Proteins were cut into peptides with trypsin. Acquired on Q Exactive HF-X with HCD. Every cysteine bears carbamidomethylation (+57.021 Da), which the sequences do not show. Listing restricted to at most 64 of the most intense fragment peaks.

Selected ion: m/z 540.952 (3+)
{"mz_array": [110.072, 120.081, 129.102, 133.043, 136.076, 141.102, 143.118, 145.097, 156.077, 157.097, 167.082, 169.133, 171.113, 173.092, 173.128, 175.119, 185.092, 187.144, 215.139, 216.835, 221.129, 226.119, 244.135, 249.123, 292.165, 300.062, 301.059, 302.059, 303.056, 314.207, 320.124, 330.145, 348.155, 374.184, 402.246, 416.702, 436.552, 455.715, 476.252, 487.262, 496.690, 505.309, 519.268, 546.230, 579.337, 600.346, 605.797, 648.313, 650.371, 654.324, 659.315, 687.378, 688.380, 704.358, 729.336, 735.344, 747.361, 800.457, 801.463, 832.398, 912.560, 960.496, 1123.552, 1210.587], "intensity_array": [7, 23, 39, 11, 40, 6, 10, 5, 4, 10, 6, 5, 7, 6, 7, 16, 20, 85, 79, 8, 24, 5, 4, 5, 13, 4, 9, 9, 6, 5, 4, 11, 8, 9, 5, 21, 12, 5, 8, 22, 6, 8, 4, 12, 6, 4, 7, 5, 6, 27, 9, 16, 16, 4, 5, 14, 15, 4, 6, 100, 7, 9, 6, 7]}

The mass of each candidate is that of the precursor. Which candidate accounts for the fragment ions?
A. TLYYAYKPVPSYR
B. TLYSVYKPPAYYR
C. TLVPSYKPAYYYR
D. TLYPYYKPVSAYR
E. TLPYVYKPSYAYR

TLVPSYKPAYYYR (C). For the b and y ions, the match counts are 2 for A, 2 for B, 11 for C, 2 for D and 3 for E.

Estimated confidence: secure, 99%
Peak annotations: y6 (832.40), a2 (187.14), b2 (215.14), Y immonium (136.08), y10++ (654.32), y6++ (416.70), int(PS) (185.09), y1 (175.12), y5 (735.34), int(YK) (292.17), y10+++ (436.55), int(PSY-H2O) (330.15), int(PS-CO) (157.10), y7 (960.50), int(PSY) (348.16), int(PSYK) (476.25), y9++ (605.80), y9 (1210.59), int(PS-H2O) (167.08), y8 (1123.55), b3 (314.21)
Probable second peptide in the scan: HTSGYICISLPQSR, charge 3, m/z 540.27; its peaks: y4 (487.26), b5 (546.23), y5 (600.35), b6 (659.32), y6 (687.38), y7 (800.46)